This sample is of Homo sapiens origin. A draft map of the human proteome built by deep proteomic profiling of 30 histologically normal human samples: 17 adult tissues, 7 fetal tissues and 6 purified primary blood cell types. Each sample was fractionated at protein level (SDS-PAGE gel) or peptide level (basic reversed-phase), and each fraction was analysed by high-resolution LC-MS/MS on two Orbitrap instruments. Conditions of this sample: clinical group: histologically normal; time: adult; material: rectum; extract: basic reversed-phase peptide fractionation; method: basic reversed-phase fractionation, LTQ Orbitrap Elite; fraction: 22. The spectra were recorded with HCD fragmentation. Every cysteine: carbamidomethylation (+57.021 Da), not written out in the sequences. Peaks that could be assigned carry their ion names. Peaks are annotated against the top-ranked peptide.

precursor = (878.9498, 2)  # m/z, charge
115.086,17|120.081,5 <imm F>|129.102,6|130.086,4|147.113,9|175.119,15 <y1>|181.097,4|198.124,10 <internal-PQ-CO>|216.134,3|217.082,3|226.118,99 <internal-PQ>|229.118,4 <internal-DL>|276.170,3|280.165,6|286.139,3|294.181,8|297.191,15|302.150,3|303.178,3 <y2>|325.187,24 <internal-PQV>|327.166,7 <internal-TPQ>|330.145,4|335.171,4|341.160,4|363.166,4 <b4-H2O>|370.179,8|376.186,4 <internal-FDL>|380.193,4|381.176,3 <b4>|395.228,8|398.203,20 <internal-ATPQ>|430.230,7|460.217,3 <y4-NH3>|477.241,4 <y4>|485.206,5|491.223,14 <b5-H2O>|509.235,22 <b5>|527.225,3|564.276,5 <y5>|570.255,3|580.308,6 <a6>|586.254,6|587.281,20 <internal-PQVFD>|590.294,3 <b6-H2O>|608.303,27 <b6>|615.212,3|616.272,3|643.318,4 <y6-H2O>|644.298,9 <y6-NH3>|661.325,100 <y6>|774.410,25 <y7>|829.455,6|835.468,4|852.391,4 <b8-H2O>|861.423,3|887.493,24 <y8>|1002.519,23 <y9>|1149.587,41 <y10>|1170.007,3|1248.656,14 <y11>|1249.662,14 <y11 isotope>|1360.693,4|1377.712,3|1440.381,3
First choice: [Gln->pyro-Glu]-QATPQVFDLLPSSSQR
Estimated confidence: very high, 98%
Modified residues: cyclisation to pyroglutamate on the N-terminus; Chemical formula: C77H121N21O26; Mass error: +3.3 ppm; Share of listed intensity explained: 77%; From protein: Thrombospondin-4 (THBS4, P35443); Location: 25-40; Precursor neutral mass: 1755.885 Da; Order not shown by the fragments: Q1-P4